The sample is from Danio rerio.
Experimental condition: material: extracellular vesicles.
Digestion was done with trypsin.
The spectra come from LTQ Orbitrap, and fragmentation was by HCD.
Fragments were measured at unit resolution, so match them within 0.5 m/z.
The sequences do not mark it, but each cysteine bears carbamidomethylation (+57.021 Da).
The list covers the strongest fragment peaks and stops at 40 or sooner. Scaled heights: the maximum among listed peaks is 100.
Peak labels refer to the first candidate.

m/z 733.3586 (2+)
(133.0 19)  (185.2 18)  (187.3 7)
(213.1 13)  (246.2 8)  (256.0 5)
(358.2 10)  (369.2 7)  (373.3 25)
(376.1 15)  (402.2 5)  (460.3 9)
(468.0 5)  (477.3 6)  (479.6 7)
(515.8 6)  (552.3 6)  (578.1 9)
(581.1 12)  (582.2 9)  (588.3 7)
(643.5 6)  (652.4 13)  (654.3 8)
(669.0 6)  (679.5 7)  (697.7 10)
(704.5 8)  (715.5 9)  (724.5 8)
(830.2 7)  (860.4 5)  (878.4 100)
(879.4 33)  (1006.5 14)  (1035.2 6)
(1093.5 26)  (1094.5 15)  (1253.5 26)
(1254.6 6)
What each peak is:
y3 +NLR	402.2
y5 +SY	652.4
y7 +PE	878.4
y8 +Q	1006.5
y9 +S	1093.5
y10 +C	1253.5
b2 +VI	213.1
b3 +C	373.3
b4 +S	460.3
b5 +Q	588.3
y7-18	860.4
a2	185.2
prec-18^2	724.5
y7 isotope	879.4
y9 isotope	1094.5
y10 isotope	1254.6
Best match: VICSQPESYNLR
ID confidence: 0.99
Mods: only the fixed ones; Elemental formula: C62H100N18O21S; Calculated monoisotopic mass: 1464.7031 Da; Mass error: -0.3 ppm; Intensity explained: 62%; Protein match: Tyrosinase (tyr, A0A8M1PAD4); Species: Danio rerio; Neutral mass: 1464.703 Da